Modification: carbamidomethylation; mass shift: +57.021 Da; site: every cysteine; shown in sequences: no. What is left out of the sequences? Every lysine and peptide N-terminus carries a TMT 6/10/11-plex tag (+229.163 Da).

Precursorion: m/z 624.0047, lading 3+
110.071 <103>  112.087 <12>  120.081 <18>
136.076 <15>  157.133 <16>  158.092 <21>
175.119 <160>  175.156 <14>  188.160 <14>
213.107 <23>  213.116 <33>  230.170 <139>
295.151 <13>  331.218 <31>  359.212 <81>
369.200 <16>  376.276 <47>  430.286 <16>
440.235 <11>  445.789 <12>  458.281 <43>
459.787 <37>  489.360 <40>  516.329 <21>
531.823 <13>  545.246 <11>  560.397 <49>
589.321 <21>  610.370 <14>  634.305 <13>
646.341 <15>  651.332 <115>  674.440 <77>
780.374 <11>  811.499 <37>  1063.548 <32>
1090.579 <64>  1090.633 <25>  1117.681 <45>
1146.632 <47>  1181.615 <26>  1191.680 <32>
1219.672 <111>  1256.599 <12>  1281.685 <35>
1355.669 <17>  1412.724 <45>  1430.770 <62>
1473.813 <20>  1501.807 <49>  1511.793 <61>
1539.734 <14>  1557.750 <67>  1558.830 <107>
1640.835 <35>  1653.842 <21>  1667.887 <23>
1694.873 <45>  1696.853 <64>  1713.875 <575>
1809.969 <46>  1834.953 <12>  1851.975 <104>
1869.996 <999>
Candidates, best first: {"EVMGSKEPNAGHR": 0.99}
Precursor error: -0.5 ppm | Share of listed intensity explained: 58% | Bond coverage: 10 of 12 | Measured neutral mass: 1868.992 Da | Order taken from the database: S5-K6, P8-N9
Fragment ions:
110.071 <103> [H immonium]  112.087 <12> [R-NH3 immonium]  120.081 <18> [?]
136.076 <15> [?]  157.133 <16> [?]  158.092 <21> [y1-NH3]
175.119 <160> [y1]  175.156 <14> [?]  188.160 <14> [?]
213.107 <23> [?]  213.116 <33> [?]  230.170 <139> [whole tag]
295.151 <13> [y2-NH3]  331.218 <31> [a1]  359.212 <81> [b1]
369.200 <16> [y3]  376.276 <47> [?]  430.286 <16> [a2]
440.235 <11> [y4]  445.789 <12> [?]  458.281 <43> [b2]
459.787 <37> [?]  489.360 <40> [?]  516.329 <21> [?]
531.823 <13> [?]  545.246 <11> [?]  560.397 <49> [?]
589.321 <21> [b3]  610.370 <14> [?]  634.305 <13> [y6-NH3]
646.341 <15> [b4]  651.332 <115> [y6]  674.440 <77> [?]
780.374 <11> [y7]  811.499 <37> [?]  1063.548 <32> [?]
1090.579 <64> [?]  1090.633 <25> [b6]  1117.681 <45> [?]
1146.632 <47> [?]  1181.615 <26> [?]  1191.680 <32> [a7]
1219.672 <111> [b7]  1256.599 <12> [?]  1281.685 <35> [y10]
1355.669 <17> [?]  1412.724 <45> [y11]  1430.770 <62> [b9]
1473.813 <20> [a10]  1501.807 <49> [b10]  1511.793 <61> [y12]
1539.734 <14> [?]  1557.750 <67> [?]  1558.830 <107> [b11]
1640.835 <35> [?]  1653.842 <21> [?]  1667.887 <23> [?]
1694.873 <45> [?]  1696.853 <64> [?]  1713.875 <575> [?]
1809.969 <46> [?]  1834.953 <12> [?]  1851.975 <104> [?]
1869.996 <999> [precursor]

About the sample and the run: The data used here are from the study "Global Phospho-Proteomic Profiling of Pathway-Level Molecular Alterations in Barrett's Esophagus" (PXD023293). The sample was obtained from Homo sapiens. Recorded for this sample: material: esophageal biopsy; multiplexed: Barrett's esophagus, paired adjacent normal and non-Barrett's control biopsies. The digesting enzyme was trypsin. Mass spectrometer: Q Exactive HF-X. Fragment m/z values are singly charged equivalents where a charge could be assigned, and as recorded otherwise.